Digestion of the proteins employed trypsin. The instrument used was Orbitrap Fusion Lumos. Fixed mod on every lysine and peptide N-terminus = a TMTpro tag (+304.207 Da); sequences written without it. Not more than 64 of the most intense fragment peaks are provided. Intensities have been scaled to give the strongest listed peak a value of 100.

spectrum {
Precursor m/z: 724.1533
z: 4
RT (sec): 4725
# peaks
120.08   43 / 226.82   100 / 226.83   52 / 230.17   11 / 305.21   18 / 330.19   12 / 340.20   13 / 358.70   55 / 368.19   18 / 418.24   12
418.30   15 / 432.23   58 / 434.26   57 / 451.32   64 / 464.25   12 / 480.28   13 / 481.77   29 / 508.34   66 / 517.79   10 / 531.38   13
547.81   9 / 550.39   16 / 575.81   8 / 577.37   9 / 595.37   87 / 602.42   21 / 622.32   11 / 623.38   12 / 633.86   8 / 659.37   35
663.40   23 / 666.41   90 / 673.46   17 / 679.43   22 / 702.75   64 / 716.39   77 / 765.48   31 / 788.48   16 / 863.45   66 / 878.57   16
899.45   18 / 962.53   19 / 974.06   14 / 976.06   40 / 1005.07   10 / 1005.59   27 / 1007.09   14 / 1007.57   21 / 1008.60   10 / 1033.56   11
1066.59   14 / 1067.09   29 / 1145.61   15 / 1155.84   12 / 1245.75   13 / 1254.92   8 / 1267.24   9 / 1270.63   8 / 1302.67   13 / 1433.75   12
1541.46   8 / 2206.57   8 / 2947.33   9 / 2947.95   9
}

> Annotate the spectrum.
{"y4": 666.41, "y3": 595.37, "b4": 716.39, "b5": 863.45, "y2": 508.34, "y1": 451.32, "b1": 434.26, "immonium F": 120.08, "b3": 659.37, "y5": 765.48, "y18-NH3²⁺": 1007.57, "b6": 962.53, "internal-PNGV": 368.19, "cleaved tag": 305.21, "y6": 878.57, "y10": 1245.75, "b10-H2O": 1302.67, "y10²⁺": 623.38, "b11": 1433.75, "b7": 1033.56, "y3-H2O": 577.37}

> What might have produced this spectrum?
EPQGFVADATINTPNGVLVASGK
Conf.: 0.99
Other possibilities: none

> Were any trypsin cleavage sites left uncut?
None.

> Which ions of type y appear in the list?
y1, y2, y3, y4, y5, y6 and y10.

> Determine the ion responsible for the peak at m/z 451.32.
m/z 451.32 is assigned as y1, that is, the last residue (K), charge 1+.